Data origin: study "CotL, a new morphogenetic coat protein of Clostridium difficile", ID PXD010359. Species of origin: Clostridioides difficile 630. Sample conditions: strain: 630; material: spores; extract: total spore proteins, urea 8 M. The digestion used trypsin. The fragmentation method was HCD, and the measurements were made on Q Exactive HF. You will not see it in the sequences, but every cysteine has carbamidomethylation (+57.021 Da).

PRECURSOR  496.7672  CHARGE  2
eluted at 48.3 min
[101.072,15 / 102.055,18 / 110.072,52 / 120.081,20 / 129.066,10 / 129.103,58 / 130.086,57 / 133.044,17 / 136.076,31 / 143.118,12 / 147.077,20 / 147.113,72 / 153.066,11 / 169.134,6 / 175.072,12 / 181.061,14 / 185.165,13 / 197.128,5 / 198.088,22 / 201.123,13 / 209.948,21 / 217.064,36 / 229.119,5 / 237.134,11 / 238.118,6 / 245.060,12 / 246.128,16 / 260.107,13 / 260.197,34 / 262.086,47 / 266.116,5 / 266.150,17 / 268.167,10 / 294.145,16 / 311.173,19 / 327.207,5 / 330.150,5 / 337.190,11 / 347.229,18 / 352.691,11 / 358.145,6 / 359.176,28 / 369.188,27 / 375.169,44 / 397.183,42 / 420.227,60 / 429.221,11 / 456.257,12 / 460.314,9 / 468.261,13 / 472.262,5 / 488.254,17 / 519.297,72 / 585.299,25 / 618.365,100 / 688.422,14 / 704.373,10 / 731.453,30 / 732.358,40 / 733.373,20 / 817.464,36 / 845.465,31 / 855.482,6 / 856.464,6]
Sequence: M[+15.9949]NIVVCIK
Estimated confidence: 0.80
Competing matches: M[+15.9949]NIVVCLK (prob. 0.15)
Leucine and isoleucine cannot be told apart here.
Annotated peaks, taking the likeliest candidate: 129.103 = y1-H2O | 130.086 = y1-NH3 | 133.044 = imm C(cam) | 147.113 = y1 | 198.088 = b2-CH4SO | 245.060 = b2-NH3 | 260.197 = y2 | 262.086 = b2 | 311.173 = b3-CH4SO | 358.145 = b3-NH3 | 359.176 = int VVC | 375.169 = b3 | 420.227 = y3 | 472.262 = int IVVC | 488.254 = parent-NH3++ | 519.297 = y4 | 618.365 = y5 | 731.453 = y6